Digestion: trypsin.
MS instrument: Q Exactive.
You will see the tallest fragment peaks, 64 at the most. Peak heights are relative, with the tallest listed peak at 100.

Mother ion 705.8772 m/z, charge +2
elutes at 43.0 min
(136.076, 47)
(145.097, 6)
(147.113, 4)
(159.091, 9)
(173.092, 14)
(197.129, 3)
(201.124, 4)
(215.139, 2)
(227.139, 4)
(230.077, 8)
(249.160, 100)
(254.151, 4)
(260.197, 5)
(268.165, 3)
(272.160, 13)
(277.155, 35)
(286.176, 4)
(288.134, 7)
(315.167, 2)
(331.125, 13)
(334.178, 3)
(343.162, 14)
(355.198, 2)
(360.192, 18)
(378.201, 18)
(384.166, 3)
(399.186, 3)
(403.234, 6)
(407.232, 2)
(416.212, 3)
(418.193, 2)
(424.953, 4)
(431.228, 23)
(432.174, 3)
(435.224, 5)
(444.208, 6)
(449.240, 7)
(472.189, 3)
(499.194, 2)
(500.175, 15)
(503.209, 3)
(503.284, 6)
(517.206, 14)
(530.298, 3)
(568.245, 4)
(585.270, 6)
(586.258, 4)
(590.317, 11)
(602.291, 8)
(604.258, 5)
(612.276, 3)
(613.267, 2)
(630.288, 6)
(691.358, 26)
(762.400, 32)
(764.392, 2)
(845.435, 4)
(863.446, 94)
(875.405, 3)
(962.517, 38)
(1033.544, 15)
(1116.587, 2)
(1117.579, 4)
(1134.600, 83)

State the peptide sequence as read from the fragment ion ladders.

A neutral mass of 1409.740 Da follows from the precursor at m/z 705.8772 with charge 2+.

y series, C-terminal residue first, counted from water plus a proton (19.018):
y1 147.113: +128.095 = K
y2 260.197: +113.084 = L/I
y4 503.284: +243.087 = perhaps D + Q, or E + N, or G + W (order unknown)
y5 590.317: +87.033 = S
y6 691.358: +101.041 = T
y7 762.400: +71.042 = A
y8 863.446: +101.046 = T
y9 962.517: +99.071 = V
y10 1033.544: +71.027 = A
y11 1134.600: +101.056 = T
Subtract the last y ion from the whole peptide (MH+): 276.15 = perhaps L/I + Y (order unknown)

b ions: N-terminus first, starting mass one proton (1.007):
b2 277.155: +276.148 = perhaps L/I + Y (order unknown)
b3 378.201: +101.046 = T
b4 449.240: +71.039 = A

Result: [gap 276.148]TAVTATS[gap 243.087]LK, incomplete where a mass is shown. I and L are not distinguished.

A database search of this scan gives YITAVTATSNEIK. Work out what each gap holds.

YI accounts for the 276.148 gap (calc. 276.147).
NE accounts for the 243.087 gap (calc. 243.086).
The whole peptide comes to 1409.740 Da, against 1409.740 measured.

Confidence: confident
Peak identities:
136.076: Y immonium
145.097: internal-TA-CO
147.113: y1
173.092: internal-TA
197.129: internal-IT-H2O
201.124: internal-VT
215.139: internal-IT
249.160: a2
254.151: internal-TAV-H2O
260.197: y2
268.165: internal-ITA-H2O
272.160: internal-TAV
277.155: b2
286.176: internal-ITA
331.125: internal-SNE
360.192: b3-H2O
378.201: b3
431.228: b4-H2O
432.174: internal-TSNE
444.208: internal-SNEI
449.240: b4
503.284: y4
530.298: b5-H2O
590.317: y5
691.358: y6
762.400: y7
845.435: y8-H2O
863.446: y8
962.517: y9
1033.544: y10
1116.587: y11-H2O
1117.579: y11-NH3
1134.600: y11